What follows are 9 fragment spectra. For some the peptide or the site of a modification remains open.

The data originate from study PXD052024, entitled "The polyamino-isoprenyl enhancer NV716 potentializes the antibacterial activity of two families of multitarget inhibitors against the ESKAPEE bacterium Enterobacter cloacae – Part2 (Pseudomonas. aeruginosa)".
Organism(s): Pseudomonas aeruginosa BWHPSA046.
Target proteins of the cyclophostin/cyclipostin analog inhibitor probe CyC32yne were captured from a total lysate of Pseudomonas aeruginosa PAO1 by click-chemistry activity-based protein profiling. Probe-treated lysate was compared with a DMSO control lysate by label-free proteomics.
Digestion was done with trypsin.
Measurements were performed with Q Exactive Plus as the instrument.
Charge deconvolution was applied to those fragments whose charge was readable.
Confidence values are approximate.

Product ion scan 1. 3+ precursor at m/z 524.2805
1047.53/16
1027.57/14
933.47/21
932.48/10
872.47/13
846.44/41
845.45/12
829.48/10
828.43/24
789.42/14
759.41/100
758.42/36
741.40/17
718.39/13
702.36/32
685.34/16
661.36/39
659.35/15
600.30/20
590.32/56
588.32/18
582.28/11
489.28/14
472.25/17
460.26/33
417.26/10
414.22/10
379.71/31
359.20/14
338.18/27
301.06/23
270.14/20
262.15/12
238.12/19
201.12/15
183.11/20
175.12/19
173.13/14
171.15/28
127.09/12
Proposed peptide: VVNDTAVAVNQGGK[Carbamyl]R - low
Peaks accounted for: 175.12 is y1 +R; 460.26 is y4 +GGK[Carbamyl]; 588.32 is y5 +Q; 702.36 is y6 +N; 872.47 is y8 +AV; 600.30 is b6; 685.34 is y6-NH3; 171.15 is a2

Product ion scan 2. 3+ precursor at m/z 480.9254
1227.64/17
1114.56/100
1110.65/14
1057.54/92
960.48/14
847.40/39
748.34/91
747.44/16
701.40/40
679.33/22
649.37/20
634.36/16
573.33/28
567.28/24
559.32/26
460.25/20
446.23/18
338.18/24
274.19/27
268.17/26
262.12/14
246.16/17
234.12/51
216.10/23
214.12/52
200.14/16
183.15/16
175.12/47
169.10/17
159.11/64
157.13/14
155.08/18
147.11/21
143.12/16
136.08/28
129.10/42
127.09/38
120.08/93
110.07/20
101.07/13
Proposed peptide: VNLGPLVSH[Carbamidomethyl]EYR - low / VNLGPLVSHE[Carbamidomethyl]YR - very low
Same sequence; the site is what is uncertain.
Peaks accounted for under the best match: 175.12 is y1 +R; 338.18 is y2 +Y; 748.34 is y5 +SH[Carbamidomethyl]E; 847.40 is y6 +V; 960.48 is y7 +L; 1057.54 is y8 +P; 1114.56 is y9 +G; 1227.64 is y10 +L; 214.12 is b2 +VN; 127.09 is GP-CO internal; 155.08 is GP internal; 268.17 is LGP internal; 110.07 is H immonium; 136.08 is Y immonium

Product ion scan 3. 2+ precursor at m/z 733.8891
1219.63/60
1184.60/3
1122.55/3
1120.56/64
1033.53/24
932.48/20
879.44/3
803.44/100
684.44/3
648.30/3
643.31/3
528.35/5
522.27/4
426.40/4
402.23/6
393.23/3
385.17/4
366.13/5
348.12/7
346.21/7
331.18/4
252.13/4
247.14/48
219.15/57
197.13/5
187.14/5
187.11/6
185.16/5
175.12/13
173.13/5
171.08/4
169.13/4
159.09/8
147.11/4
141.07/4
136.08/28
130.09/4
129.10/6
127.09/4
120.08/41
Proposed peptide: FVVSTEPLAEAFR isolated at M+1 - high
Elemental formula: C68H104N16O20
Peaks accounted for: 175.12 is y1 +R; 393.23 is y3 +AF; 522.27 is y4 +E; 803.44 is y7 +PLA; 402.23 is y7^2+; 932.48 is y8 +E; 1033.53 is y9 +T; 1120.56 is y10 +S; 1219.63 is y11 +V; 247.14 is b2 +FV; 346.21 is b3 +V; 219.15 is a2; 187.11 is VS internal; 120.08 is F immonium

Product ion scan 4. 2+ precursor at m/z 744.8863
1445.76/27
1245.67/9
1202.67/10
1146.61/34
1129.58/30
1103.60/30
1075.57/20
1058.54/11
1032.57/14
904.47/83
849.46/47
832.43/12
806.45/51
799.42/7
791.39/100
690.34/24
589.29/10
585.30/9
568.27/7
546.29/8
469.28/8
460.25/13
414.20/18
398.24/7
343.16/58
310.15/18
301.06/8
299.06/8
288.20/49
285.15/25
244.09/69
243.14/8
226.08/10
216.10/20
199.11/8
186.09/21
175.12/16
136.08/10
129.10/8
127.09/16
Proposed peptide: NEVAK[Carbamyl]ITTEGDLR - fairly high
Elemental formula: C61H105N19O24
Protein match: Small ribosomal subunit protein uS13 (rpsM, Q9HWF7)
Peaks accounted for: 175.12 is y1 +R; 288.20 is y2 +L; 460.25 is y4 +GD; 589.29 is y5 +E; 690.34 is y6 +T; 791.39 is y7 +T; 904.47 is y8 +I; 1075.57 is y9 +K[Carbamyl]; 1146.61 is y10 +A; 1245.67 is y11 +V; 244.09 is b2 +NE; 343.16 is b3 +V; 414.20 is b4 +A; 585.30 is b5 +K[Carbamyl]; 1058.54 is y9-NH3; 1129.58 is y10-NH3; 226.08 is b2-H2O; 568.27 is b5-NH3; 216.10 is a2; 243.14 is AK[Carbamyl] internal

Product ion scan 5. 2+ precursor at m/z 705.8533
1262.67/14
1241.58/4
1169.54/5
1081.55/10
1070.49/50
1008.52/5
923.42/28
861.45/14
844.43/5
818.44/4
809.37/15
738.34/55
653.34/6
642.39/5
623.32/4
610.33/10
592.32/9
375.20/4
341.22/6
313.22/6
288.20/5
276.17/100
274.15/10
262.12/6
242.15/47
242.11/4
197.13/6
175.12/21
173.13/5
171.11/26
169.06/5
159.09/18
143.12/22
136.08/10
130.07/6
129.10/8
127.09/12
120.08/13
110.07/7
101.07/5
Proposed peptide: GIAVFNAPYSN[Deamidated]TR - high
Elemental formula: C63H95N17O20
Protein match: D-3-phosphoglycerate dehydrogenase (serA, A0A077JKG5)
Peaks accounted for: 175.12 is y1 +R; 276.17 is y2 +T; 738.34 is y6; 809.37 is y7 +A; 923.42 is y8 +N; 1070.49 is y9 +F; 171.11 is b2 +GI; 242.15 is b3 +A; 341.22 is b4 +V; 143.12 is a2; 313.22 is a4; 262.12 is FN internal; 120.08 is F immonium; 136.08 is Y immonium

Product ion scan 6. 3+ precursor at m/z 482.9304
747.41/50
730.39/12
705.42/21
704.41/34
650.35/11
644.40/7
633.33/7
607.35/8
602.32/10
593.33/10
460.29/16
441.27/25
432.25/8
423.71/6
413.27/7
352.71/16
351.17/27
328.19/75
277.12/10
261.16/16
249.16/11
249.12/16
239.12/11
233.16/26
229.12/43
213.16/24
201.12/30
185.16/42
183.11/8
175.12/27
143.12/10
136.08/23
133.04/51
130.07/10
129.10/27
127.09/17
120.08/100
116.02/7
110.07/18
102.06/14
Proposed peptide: VIDLVC[Carbamidomethyl]PFAK[Carbamyl]GGK - fairly high
Elemental formula: C65H107N17O18S
Protein match: ATP synthase subunit beta (atpD, Q9HT20)
Peaks accounted for: 261.16 is y3 +GGK; 432.25 is y4 +K[Carbamyl]; 650.35 is y6 +FA; 747.41 is y7 +P; 213.16 is b2 +VI; 328.19 is b3 +D; 441.27 is b4 +L; 129.10 is y1-H2O; 633.33 is y6-NH3; 730.39 is y7-NH3; 185.16 is a2; 413.27 is a4; 201.12 is ID-CO internal; 229.12 is ID internal; 120.08 is F immonium; 133.04 is C(cam) immonium

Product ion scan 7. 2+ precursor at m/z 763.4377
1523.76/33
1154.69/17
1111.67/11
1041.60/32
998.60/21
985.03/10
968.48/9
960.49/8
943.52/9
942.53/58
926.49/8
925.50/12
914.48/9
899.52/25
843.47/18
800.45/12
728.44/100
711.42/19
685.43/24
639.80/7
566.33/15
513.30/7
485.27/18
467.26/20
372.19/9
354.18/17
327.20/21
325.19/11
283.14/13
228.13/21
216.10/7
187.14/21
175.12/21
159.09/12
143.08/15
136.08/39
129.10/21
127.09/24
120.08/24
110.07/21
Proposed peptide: AAAGTLVVDPLTAK[Carbamyl]R - fairly high
Elemental formula: C66H116N20O21
Protein match: Arginine N-succinyltransferase subunit beta (aruG, P80358)
Peaks accounted for: 175.12 is y1 +R; 728.44 is y6; 843.47 is y7 +D; 942.53 is y8 +V; 1041.60 is y9 +V; 1154.69 is y10 +L; 143.08 is b2 +AA; 372.19 is b5 +AGT; 485.27 is b6 +L; 711.42 is y6-NH3; 925.50 is y8-NH3; 354.18 is b5-H2O; 467.26 is b6-H2O; 566.33 is b7-H2O

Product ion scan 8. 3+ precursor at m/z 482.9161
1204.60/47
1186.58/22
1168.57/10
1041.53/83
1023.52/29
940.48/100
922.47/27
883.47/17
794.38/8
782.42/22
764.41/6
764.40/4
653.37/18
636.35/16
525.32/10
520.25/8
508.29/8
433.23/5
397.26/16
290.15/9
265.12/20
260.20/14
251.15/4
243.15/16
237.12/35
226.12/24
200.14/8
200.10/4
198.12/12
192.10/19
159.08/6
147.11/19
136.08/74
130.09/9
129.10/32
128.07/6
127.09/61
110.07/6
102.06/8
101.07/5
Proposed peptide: AK[Carbamyl]YTGTEQQHLK - fairly high
Elemental formula: C62H99N19O21
Protein match: Ornithine carbamoyltransferase, catabolic (arcB, P08308)
Peaks accounted for: 147.11 is y1 +K; 260.20 is y2 +L; 397.26 is y3 +H; 525.32 is y4 +Q; 653.37 is y5 +Q; 782.42 is y6 +E; 883.47 is y7 +T; 940.48 is y8 +G; 1041.53 is y9 +T; 1204.60 is y10 +Y; 243.15 is b2 +AK[Carbamyl]; 129.10 is y1-H2O; 130.09 is y1-NH3; 508.29 is y4-NH3; 636.35 is y5-NH3; 764.41 is y6-H2O; 433.23 is y7-H2O^2+; 922.47 is y8-H2O; 1023.52 is y9-H2O; 1186.58 is y10-H2O; 226.12 is b2-NH3; 159.08 is TG internal; 237.12 is YT-CO internal; 251.15 is HL internal; 265.12 is YT internal; 101.07 is Q immonium; 102.06 is E immonium; 110.07 is H immonium; 136.08 is Y immonium

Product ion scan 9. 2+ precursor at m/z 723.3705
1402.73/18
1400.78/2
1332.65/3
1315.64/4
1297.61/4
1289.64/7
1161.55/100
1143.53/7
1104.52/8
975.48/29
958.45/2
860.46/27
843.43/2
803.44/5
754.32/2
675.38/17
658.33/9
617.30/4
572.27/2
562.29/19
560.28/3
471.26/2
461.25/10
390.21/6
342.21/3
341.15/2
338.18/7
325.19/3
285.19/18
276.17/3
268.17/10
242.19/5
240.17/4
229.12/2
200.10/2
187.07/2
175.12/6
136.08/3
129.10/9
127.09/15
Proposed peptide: IK[Carbamyl]GEDGQLTANTR - fairly high
Elemental formula: C58H100N20O23
Protein match: DNA-directed RNA polymerase subunit beta' (rpoC, Q9HWC9)
Peaks accounted for: 175.12 is y1 +R; 276.17 is y2 +T; 390.21 is y3 +N; 461.25 is y4 +A; 562.29 is y5 +T; 675.38 is y6 +L; 803.44 is y7 +Q; 860.46 is y8 +G; 975.48 is y9 +D; 1104.52 is y10 +E; 1161.55 is y11 +G; 1332.65 is y12 +K[Carbamyl]; 285.19 is b2 +IK[Carbamyl]; 342.21 is b3 +G; 471.26 is b4 +E; 843.43 is y8-NH3; 1143.53 is y11-H2O; 572.27 is y11-H2O^2+; 268.17 is b2-NH3; 325.19 is b3-NH3; 187.07 is GE internal